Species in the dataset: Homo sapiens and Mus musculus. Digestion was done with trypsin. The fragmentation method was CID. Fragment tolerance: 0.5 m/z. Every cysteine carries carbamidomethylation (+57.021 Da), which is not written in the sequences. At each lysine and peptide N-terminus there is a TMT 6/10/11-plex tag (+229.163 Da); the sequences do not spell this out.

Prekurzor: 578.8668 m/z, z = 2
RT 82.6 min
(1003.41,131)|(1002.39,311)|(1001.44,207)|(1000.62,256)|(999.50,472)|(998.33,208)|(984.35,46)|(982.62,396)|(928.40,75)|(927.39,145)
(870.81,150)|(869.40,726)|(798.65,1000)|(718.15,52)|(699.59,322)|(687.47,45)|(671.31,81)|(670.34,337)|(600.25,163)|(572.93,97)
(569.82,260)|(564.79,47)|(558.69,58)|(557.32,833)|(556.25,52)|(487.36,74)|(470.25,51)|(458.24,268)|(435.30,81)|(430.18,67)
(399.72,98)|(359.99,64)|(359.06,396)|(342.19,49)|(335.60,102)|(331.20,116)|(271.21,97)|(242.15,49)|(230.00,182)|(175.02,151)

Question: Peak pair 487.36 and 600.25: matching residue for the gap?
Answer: They sit 112.89 apart, and that matches leucine or isoleucine (L/I) (residue mass 113.08).

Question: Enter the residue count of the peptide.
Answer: Residue count: 8.

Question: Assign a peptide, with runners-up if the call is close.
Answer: EVVIQAIR 99%

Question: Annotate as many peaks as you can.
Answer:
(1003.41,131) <none>|(1002.39,311) <none>|(1001.44,207) <none>|(1000.62,256) <none>|(999.50,472) <none>|(998.33,208) <none>|(984.35,46) <none>|(982.62,396) <b7>|(928.40,75) <none>|(927.39,145) <none>
(870.81,150) <none>|(869.40,726) <b6>|(798.65,1000) <y7>|(718.15,52) <none>|(699.59,322) <y6>|(687.47,45) <none>|(671.31,81) <b4+i>|(670.34,337) <b4>|(600.25,163) <y5>|(572.93,97) <none>
(569.82,260) <parent-H2O^2>|(564.79,47) <none>|(558.69,58) <none>|(557.32,833) <b3>|(556.25,52) <none>|(487.36,74) <y4>|(470.25,51) <y4-NH3>|(458.24,268) <b2>|(435.30,81) <none>|(430.18,67) <a2>
(399.72,98) <y7^2>|(359.99,64) <none>|(359.06,396) <b1 or y3>|(342.19,49) <y3-NH3>|(335.60,102) <none>|(331.20,116) <a1>|(271.21,97) <y2-NH3>|(242.15,49) <none>|(230.00,182) <none>|(175.02,151) <y1>

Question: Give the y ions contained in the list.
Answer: y1, y4, y5, y6 and y7.

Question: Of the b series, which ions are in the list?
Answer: b2, b3, b4, b6 and b7.

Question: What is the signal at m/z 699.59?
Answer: At m/z 699.59: y6, corresponding to the last 6 residues (VIQAIR), charge 1+.

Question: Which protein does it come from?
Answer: Rap guanine nucleotide exchange factor 2 (RAPGEF2, Q9Y4G8, Homo sapiens), residues 632 to 639 (not unique: other genes encoding it, 1).